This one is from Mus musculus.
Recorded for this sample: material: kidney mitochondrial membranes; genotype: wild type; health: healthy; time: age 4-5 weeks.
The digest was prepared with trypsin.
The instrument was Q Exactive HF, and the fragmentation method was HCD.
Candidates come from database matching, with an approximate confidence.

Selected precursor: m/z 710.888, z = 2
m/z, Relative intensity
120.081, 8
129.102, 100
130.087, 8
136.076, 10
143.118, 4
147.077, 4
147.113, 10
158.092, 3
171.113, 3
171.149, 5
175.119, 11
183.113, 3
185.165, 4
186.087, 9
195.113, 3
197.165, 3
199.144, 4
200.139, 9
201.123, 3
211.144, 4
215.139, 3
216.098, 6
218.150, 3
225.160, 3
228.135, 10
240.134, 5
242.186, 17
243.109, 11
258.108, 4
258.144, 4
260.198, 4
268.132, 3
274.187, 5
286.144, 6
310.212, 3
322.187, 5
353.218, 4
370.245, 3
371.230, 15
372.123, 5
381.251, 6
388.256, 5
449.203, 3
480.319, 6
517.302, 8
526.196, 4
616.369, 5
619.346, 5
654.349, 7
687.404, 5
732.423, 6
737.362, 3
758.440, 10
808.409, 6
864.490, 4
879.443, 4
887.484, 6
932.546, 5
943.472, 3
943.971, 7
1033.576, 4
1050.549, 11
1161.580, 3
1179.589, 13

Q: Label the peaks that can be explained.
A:
* 147.113 = y1
* 260.198 = y2
* 388.256 = y3
* 517.302 = y4
* 616.369 = y5
* 687.404 = y6
* 758.440 = y7
* 887.484 = y8
* 1050.549 = y9
* 1179.589 = y10
* 654.349 = y11 2+
* 242.186 = b2
* 371.230 = b3
* 1161.580 = b10
* 129.102 = y1-H2O
* 130.087 = y1-NH3
* 370.245 = y3-H2O
* 225.160 = b2-NH3
* 353.218 = b3-H2O
* 136.076 = imm(Y)

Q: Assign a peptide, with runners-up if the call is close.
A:
- LKEYEAAVEQLK: almost certain, 99%

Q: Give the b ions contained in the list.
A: b2, b3 and b10.